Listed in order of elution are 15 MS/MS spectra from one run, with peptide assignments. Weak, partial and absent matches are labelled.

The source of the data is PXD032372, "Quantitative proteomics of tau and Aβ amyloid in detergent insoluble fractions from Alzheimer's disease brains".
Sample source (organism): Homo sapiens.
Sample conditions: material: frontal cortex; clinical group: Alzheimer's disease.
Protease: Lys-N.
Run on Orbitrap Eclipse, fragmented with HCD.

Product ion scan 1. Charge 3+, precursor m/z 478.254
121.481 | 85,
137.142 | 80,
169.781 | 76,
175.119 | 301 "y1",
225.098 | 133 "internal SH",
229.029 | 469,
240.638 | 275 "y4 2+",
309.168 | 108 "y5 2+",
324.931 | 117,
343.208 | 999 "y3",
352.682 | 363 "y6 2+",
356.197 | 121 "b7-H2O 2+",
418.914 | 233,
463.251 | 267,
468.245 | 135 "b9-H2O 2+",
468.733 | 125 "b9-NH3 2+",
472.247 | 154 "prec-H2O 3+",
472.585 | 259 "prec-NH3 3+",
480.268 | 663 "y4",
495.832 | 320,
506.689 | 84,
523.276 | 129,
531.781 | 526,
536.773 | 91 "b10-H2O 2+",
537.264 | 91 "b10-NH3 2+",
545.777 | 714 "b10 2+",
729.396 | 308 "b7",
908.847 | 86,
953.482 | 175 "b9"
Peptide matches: {"KRGSGKDSHHPAR": 0.90}
Modifications: none; Monoisotopic mass: 1431.7443 Da; Intensity explained: 67%; Protein match: Myelin basic protein (MBP, P02686); Precursor neutral mass: 1431.740 Da; Residues the ladder does not order: K1-D7, P11-A12

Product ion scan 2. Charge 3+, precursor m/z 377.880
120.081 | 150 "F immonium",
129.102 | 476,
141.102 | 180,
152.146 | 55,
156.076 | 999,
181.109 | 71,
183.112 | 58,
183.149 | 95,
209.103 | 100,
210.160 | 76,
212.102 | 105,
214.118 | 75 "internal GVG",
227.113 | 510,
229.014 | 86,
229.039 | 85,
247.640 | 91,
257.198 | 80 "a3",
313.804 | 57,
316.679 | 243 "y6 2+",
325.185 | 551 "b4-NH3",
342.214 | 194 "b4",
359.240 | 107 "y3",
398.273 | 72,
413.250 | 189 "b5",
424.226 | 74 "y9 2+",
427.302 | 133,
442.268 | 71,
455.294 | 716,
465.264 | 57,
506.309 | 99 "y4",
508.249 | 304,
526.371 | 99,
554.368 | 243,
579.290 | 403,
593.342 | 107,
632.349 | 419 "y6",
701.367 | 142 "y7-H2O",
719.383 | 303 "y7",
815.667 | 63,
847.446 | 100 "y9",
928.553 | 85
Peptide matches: {"KGVGASGS(-h2o)FRLA": 0.65, "KGVGAS(-h2o)GSFRLA": 0.05}
The peaks do not settle the modification site.
Precursor neutral mass: 1130.618 Da

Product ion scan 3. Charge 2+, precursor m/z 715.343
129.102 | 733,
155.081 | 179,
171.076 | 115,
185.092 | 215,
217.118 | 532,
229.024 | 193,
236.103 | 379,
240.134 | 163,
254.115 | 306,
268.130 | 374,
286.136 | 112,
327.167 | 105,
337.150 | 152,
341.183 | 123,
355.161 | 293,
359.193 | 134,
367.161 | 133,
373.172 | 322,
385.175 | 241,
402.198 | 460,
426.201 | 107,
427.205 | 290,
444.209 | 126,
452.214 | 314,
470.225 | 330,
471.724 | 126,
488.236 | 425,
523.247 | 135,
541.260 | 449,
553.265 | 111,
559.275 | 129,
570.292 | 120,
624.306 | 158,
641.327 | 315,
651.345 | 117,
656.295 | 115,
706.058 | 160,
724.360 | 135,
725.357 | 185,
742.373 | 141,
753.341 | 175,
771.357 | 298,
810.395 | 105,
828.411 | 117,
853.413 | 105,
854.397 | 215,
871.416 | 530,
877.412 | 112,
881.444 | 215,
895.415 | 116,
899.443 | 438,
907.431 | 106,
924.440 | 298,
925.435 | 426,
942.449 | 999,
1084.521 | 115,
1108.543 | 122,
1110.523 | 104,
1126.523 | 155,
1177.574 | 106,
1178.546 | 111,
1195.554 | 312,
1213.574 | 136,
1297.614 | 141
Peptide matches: unassigned
Precursor neutral mass: 1428.671 Da

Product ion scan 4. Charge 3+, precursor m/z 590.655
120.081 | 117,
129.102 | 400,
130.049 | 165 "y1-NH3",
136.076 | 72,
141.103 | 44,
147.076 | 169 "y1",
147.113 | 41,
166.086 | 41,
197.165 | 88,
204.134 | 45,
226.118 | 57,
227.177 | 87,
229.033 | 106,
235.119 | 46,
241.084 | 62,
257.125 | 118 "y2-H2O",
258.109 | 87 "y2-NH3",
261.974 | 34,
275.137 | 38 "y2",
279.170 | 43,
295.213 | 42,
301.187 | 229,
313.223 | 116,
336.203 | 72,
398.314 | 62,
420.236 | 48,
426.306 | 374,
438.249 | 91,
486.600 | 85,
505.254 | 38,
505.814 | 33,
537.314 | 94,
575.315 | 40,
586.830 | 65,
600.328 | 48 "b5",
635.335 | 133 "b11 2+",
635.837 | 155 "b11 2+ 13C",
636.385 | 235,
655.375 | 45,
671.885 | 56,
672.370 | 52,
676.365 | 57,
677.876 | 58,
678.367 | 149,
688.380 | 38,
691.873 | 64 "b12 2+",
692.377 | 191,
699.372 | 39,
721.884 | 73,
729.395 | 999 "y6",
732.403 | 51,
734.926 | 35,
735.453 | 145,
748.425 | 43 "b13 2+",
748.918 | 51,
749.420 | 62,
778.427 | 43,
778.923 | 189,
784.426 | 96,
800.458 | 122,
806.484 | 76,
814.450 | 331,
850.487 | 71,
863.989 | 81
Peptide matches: {"KTQLEIN(deam)GRNNLIQQ": 0.60, "KTQLEINGRNN(deam)LIQQ": 0.15, "KTQLEINGRN(deam)NLIQQ": 0.10}
The peaks do not settle the modification site.
Precursor neutral mass: 1768.943 Da

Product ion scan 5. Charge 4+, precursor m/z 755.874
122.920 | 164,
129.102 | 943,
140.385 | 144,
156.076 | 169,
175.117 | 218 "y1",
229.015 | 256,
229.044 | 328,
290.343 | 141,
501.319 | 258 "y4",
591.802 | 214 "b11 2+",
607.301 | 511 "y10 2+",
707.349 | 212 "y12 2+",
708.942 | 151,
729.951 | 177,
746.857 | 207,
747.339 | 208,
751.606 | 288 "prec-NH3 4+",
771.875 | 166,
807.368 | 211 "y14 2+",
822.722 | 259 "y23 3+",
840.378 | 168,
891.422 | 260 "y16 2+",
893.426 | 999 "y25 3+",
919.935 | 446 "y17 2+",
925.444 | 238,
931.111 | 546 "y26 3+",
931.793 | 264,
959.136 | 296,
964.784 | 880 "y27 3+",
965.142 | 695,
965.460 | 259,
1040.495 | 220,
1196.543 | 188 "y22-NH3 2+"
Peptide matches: {"KTLPN(deam)GRDALDGPAAEAEPEHSFDGLRR": 0.75}
Precursor neutral mass: 3019.467 Da

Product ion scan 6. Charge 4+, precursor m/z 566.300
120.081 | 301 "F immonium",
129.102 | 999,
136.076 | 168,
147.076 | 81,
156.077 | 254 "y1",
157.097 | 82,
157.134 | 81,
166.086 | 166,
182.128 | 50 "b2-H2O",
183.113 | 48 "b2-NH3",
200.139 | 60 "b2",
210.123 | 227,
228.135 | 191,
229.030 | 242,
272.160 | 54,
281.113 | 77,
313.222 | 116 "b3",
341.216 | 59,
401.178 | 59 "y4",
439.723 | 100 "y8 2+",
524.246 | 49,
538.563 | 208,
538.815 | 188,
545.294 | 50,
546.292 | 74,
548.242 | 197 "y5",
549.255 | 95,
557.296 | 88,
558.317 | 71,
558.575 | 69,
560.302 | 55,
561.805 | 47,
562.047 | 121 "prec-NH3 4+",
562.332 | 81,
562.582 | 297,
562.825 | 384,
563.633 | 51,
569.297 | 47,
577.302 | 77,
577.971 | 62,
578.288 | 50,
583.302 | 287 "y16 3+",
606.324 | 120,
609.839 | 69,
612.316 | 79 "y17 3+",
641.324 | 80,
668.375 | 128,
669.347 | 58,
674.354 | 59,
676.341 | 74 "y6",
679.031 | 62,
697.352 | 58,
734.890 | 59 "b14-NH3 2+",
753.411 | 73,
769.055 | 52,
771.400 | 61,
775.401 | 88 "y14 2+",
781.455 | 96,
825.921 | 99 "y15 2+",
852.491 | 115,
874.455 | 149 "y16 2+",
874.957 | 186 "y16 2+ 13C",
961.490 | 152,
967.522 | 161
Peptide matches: {"KAIS(fo)SPTVSRLTDTTKFTGSH": 0.25, "KAISS(fo)PTVSRLTDTTKFTGSH": 0.25, "(fo)-KAISSPTVSRLTDTTKFTGSH": 0.15}
The peaks do not settle the modification site.
Precursor neutral mass: 2261.171 Da

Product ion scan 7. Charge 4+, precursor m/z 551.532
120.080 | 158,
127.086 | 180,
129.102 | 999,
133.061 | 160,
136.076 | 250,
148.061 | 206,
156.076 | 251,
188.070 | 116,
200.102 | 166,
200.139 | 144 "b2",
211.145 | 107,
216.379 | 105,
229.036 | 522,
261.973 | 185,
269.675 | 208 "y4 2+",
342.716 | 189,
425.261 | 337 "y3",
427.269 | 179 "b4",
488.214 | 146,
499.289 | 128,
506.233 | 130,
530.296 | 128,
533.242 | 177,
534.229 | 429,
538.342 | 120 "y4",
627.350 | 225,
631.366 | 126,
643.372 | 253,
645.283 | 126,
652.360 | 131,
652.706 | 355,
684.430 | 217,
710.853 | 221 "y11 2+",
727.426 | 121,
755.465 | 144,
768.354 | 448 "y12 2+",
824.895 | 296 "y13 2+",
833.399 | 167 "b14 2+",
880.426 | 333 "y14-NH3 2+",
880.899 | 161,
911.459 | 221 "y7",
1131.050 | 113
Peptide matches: {"KAQVQLDSDH(cam)LEEDIHRL": 0.25, "KAQVQLDSD(cam)HLEEDIHRL": 0.10}
The peaks do not settle the modification site.
Precursor neutral mass: 2202.099 Da

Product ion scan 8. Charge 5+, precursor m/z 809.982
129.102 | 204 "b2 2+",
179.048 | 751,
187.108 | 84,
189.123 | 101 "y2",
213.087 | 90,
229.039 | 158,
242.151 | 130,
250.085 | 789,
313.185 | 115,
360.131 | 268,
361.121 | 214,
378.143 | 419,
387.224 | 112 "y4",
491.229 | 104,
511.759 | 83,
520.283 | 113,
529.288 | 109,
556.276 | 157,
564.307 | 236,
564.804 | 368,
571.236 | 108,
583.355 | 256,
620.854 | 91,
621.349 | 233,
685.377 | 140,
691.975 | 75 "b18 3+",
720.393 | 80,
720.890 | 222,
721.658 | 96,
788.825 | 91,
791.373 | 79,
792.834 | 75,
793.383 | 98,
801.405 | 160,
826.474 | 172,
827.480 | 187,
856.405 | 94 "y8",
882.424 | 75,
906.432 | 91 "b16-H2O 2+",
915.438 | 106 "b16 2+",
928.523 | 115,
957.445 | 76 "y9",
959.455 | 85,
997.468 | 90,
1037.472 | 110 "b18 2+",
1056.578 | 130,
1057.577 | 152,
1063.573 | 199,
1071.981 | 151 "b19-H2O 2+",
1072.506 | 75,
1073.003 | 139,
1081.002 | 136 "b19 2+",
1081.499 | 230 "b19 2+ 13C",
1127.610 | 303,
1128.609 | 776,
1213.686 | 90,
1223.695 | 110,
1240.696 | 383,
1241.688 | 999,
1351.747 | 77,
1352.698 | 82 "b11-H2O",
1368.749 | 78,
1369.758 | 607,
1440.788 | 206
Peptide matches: {"KKHEEVSQFKEEGDASEDSPLSSASSQAVTPDEQPTLG at M+1": 0.60}
Precursor neutral mass: 4044.874 Da (M+1 peak)

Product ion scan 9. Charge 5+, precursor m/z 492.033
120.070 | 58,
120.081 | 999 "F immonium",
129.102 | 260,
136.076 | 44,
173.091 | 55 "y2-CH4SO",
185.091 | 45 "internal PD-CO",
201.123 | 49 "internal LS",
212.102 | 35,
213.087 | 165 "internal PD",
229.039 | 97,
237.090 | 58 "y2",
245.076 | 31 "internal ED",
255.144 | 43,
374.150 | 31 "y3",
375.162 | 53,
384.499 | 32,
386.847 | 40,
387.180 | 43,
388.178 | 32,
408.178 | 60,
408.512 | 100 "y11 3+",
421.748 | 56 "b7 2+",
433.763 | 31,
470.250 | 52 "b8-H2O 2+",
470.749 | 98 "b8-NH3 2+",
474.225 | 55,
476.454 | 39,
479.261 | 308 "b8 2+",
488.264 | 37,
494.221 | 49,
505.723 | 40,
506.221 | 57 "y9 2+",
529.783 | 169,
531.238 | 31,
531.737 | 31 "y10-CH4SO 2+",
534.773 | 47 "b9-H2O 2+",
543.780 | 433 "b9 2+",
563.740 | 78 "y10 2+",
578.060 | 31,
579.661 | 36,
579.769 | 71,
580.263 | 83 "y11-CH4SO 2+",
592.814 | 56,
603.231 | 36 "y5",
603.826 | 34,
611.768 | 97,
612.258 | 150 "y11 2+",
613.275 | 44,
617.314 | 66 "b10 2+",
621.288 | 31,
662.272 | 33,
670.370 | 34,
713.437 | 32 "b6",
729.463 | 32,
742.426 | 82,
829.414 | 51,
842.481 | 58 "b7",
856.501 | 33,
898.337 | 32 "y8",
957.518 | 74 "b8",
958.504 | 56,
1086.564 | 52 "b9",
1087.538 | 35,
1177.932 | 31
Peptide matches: {"KLRFPAEDEFPDLSAHNN(deam)HM(ox)A": 0.50, "KLRFPAEDEFPDLSAHN(deam)NHM(ox)A": 0.40}
The peaks do not settle the modification site.
Protein match: Creatine kinase B-type (CKB, P12277); Precursor neutral mass: 2455.129 Da

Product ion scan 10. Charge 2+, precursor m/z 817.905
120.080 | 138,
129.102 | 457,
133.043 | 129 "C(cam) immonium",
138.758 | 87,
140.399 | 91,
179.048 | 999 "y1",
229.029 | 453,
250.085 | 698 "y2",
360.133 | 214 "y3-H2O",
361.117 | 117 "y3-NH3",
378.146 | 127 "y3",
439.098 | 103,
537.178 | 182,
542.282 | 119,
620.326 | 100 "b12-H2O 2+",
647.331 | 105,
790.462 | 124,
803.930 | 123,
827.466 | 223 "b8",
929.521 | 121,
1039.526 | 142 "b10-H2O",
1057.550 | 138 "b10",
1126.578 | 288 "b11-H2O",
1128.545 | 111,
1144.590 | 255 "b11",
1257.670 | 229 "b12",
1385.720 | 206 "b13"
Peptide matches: {"KVN(deam)QIGSVTESLQAC(cam)": 0.80, "KVN(deam)QIGSVTESIQAC(cam)": 0.05}
I/L variants: identical fragment masses.
Precursor neutral mass: 1633.795 Da

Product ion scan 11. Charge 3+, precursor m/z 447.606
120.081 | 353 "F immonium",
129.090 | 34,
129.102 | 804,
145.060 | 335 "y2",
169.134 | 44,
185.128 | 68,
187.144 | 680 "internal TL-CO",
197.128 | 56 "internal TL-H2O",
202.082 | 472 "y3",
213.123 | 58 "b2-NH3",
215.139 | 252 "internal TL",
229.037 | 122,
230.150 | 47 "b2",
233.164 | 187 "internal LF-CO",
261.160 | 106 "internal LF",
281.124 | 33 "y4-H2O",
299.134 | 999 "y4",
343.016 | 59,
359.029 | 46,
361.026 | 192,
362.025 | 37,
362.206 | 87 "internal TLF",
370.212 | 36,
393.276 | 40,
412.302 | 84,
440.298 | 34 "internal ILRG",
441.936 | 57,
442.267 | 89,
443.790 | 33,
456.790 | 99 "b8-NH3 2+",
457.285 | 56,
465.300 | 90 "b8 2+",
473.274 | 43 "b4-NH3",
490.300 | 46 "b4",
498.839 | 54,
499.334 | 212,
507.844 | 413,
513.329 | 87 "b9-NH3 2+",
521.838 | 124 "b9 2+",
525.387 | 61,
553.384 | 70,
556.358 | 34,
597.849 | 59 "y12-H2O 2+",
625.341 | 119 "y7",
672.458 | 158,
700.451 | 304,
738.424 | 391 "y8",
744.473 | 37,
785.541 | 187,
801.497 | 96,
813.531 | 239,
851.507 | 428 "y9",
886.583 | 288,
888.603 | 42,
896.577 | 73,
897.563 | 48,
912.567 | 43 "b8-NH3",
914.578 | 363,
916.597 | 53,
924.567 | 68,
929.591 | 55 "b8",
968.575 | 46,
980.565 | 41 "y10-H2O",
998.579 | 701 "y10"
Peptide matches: {"KTLFILRGLPGS(-h2o)G": 0.85}
Modifications: dehydration on S12; Monoisotopic mass: 1339.7976 Da; Intensity explained: 56%; Protein match: 2',3'-cyclic-nucleotide 3'-phosphodiesterase (CNP, P09543); Precursor neutral mass: 1339.796 Da; Residues the ladder does not order: K1-T2, R7-G8, S12-G13

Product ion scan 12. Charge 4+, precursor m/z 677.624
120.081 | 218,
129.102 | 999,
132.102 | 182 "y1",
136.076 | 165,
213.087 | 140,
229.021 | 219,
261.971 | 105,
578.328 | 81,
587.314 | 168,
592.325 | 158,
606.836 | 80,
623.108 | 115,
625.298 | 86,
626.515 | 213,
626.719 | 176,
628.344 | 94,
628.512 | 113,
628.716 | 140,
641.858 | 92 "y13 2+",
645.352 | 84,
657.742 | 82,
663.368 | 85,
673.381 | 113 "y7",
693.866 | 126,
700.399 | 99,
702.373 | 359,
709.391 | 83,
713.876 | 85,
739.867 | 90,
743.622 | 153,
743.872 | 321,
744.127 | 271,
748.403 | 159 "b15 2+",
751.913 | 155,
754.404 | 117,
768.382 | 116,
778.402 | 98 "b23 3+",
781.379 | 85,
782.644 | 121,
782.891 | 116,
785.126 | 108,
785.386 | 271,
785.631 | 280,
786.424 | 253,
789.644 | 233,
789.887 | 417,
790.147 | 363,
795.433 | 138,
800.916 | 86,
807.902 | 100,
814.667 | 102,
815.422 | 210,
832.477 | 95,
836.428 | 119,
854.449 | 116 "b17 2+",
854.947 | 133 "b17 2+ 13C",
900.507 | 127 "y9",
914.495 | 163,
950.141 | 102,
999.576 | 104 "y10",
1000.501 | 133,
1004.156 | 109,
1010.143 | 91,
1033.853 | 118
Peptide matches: {"KGDISISGPKVNVEAPDVNLEGLGGKL at M+1": 0.90}
Modifications: none; Monoisotopic mass: 2705.4600 Da; Intensity explained: 11%; Protein match: Neuroblast differentiation-associated protein AHNAK (AHNAK, Q09666); Precursor neutral mass: 2706.467 Da (M+1 peak); Residues the ladder does not order: K1-E14, P16-D17, N19-L20, E21-L23, G24-K26

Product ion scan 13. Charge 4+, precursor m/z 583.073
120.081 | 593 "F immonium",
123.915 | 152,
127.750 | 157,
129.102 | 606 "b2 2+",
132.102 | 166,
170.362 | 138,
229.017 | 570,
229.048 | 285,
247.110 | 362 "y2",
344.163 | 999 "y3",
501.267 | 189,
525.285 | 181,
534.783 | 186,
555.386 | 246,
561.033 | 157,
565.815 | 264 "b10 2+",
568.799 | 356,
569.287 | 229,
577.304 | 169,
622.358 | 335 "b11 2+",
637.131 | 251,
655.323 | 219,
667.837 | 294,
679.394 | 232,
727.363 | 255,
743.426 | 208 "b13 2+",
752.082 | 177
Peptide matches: {"KKSRIFPGDTILETGEVIPPM at M+1": 0.90}
Modifications: none; Monoisotopic mass: 2327.2559 Da; Intensity explained: 42%; Protein match: NADH dehydrogenase [ubiquinone] 1 beta subcomplex subunit 6 (NDUFB6, O95139); Precursor neutral mass: 2328.263 Da (M+1 peak); Residues the ladder does not order: S3-T10, L12-E13, T14-I18, P20-M21

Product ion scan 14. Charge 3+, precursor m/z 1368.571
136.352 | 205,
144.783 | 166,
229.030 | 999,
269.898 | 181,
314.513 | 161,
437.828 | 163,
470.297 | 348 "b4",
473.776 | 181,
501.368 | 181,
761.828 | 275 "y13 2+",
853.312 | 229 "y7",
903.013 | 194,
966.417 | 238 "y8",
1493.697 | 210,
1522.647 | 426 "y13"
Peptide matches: {"KLLDPPEC(cam)GNGFIETGEEC(cam)DC(cam)GTPAEC(cam)VLEGAEC(cam)C(cam)K at M+2": 0.55, "KLLDPPEC(cam)GN(deam)GFIETGEEC(cam)DC(cam)GTPAEC(cam)VLEGAEC(cam)C(cam)K at M+1": 0.05}
Either deamidation, or the instrument picked a heavier isotope.
Precursor neutral mass: 4102.691 Da (M+2 peak)

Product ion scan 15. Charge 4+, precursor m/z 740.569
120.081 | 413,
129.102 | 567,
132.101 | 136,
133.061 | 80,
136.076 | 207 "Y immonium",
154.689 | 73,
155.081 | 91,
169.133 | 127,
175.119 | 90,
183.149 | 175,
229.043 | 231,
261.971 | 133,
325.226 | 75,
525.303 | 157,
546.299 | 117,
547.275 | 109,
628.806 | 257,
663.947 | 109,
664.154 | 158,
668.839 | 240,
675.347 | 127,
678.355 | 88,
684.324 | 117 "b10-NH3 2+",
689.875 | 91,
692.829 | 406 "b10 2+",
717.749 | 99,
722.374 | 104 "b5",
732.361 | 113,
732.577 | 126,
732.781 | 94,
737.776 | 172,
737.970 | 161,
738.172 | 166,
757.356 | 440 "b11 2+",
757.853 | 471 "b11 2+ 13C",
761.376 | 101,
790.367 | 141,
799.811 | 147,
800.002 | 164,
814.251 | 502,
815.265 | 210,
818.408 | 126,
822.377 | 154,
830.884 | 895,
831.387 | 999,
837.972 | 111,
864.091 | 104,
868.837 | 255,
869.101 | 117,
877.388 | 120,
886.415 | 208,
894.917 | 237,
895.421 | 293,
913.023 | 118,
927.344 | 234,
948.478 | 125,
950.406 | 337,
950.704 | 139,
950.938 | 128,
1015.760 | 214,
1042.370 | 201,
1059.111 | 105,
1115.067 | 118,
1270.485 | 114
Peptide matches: {"KK(cam)YNMRVEDYEPYPDDGMGYGDYP": 0.15, "KKYNMRVED(cam)YEPYPDDGMGYGDYP": 0.10, "KKYNMRVE(cam)DYEPYPDDGMGYGDYP": 0.05, "KKYNM(cam)RVEDYEPYPDDGMGYGDYP": 0.05}
The peaks do not settle the modification site.
Precursor neutral mass: 2958.247 Da